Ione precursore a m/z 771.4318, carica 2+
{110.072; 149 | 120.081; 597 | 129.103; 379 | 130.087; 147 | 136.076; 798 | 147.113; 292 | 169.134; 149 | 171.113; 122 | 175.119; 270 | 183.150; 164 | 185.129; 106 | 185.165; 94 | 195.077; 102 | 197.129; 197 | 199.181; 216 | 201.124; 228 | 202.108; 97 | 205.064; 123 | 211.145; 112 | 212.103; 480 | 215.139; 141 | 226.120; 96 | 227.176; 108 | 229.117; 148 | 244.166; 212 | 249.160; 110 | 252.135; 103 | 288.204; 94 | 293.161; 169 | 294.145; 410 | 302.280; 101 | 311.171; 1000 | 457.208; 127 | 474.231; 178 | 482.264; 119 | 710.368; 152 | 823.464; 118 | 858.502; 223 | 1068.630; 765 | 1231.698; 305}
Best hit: NPVYPIAEALDLVK
ID confidence: very likely
PTMs: none | Chemical formula: C72H116N16O21 | Calculated monoisotopic mass: 1540.8501 Da | Error: -0.7 ppm | Matched intensity: 69% | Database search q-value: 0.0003 | Protein: Large ribosomal subunit protein uL1c (Esi_0076_0092, D8LST1) | Order not shown by the fragments: N1-P2, P5-I6, A7-V13
Labelled peaks: 129.103 y1-H2O | 130.087 y1-NH3 | 136.076 imm. Y | 147.113 y1 | 169.134 internal PV-CO | 183.150 internal PI-CO | 185.129 internal IA | 195.077 b2-NH3 | 197.129 internal PV | 201.124 internal LD-CO | 211.145 internal PI | 212.103 b2 | 229.117 internal LD | 293.161 b3-H2O | 294.145 b3-NH3 | 311.171 b3 | 457.208 b4-NH3 | 474.231 b4 | 482.264 internal PIAEA | 858.502 y8 | 1068.630 y10 | 1231.698 y11

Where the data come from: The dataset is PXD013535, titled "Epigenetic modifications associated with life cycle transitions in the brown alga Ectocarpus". Organism(s): Ectocarpus siliculosus. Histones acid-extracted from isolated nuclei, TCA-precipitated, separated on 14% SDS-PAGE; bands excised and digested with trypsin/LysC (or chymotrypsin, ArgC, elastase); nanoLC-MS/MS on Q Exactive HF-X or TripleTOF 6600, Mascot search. Cleavage enzyme: trypsin. The spectra come from Q Exactive HF-X, and fragmentation was by HCD.